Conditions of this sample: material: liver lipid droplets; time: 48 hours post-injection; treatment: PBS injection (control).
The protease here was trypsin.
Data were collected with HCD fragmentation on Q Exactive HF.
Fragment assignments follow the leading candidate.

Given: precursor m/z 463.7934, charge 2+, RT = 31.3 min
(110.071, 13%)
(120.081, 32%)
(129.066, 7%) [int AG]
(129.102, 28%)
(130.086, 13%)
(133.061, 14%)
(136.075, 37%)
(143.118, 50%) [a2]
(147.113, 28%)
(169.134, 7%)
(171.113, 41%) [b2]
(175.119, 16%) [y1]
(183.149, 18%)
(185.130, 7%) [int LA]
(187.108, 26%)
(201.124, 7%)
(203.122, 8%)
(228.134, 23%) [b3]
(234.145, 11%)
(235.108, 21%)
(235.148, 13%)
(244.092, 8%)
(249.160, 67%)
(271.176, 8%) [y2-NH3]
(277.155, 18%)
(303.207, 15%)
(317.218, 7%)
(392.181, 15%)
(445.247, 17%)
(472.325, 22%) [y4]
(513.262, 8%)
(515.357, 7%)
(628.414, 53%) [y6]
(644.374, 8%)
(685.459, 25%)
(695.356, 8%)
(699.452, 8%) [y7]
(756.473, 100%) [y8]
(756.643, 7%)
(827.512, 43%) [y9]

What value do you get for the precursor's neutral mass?
Evaluating 2 × (m/z − 1.00728) gives 925.572 Da.

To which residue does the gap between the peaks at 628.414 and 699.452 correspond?
Subtraction gives 71.038, which matches the residue mass of alanine (A) (71.037).

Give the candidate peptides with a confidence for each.
VAGAGVLALR
Match probability: 99%

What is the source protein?
Ras-specific guanine nucleotide-releasing factor 1 (F2P81_004737, A0A6A4TI36), residues 24 to 33; number of other genes with the same peptide: 1.

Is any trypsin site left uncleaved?
None.

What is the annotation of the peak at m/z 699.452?
The ion at m/z 699.452 is y7, corresponding to the last 7 residues (AGVLALR), charge 1+.